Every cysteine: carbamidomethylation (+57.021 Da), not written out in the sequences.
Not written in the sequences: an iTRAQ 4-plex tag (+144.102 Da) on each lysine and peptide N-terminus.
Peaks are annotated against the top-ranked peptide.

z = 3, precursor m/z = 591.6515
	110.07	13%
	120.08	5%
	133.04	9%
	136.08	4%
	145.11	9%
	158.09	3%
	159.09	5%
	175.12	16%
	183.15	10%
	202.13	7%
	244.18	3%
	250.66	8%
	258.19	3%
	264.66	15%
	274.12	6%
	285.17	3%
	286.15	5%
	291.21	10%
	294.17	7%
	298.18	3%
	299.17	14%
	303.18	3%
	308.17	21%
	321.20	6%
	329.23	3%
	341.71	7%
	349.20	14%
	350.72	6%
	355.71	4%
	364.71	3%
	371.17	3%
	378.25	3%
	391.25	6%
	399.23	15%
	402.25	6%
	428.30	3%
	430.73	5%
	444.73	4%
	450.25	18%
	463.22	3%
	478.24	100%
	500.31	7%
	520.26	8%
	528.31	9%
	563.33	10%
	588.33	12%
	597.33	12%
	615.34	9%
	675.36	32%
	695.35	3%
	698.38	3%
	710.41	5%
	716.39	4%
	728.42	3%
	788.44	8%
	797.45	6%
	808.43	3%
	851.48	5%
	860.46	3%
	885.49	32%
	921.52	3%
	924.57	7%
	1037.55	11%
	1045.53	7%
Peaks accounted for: 175.12 y1, 303.18 y2, 402.25 y3, 588.33 y4, 675.36 y5, 788.44 y6, 885.49 y7, 1045.53 y8, 244.18 b1, 391.25 b2, 528.31 b3, 264.66 b3²⁺, 615.34 b4, 308.17 b4²⁺, 728.42 b5, 364.71 b5²⁺, 444.73 b6²⁺, 158.09 y1-NH3, 285.17 y2-H2O, 286.15 y2-NH3, 597.33 b4-H2O, 299.17 b4-H2O²⁺, 710.41 b5-H2O, 355.71 b5-H2O²⁺, 500.31 a3, 274.12 SW internal, 298.18 PIS internal, 371.17 LCP internal, 110.07 immonium H, 120.08 immonium F, 133.04 immonium C(cam), 159.09 immonium W, 145.11 whole tag
Leading candidate: VFHSLCPISWVQR
Match confidence: 99%
Molecular formula: C79[13C]3H125N22[15N]O19S; Precursor error: +0.7 ppm; Share of listed intensity explained: 50%; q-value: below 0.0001; Source protein: Cytochrome c oxidase subunit 6B2 (Cox6b2, Q80ZN9); Residues: 62-74; Species: Mus musculus; Precursor neutral mass: 1771.933 Da

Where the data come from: organism=Mus musculus. Experimental condition: material: sperm; itraq mix: Cmtm4 knockout and wild type. Digested with trypsin. The instrument in this experiment was Q Exactive.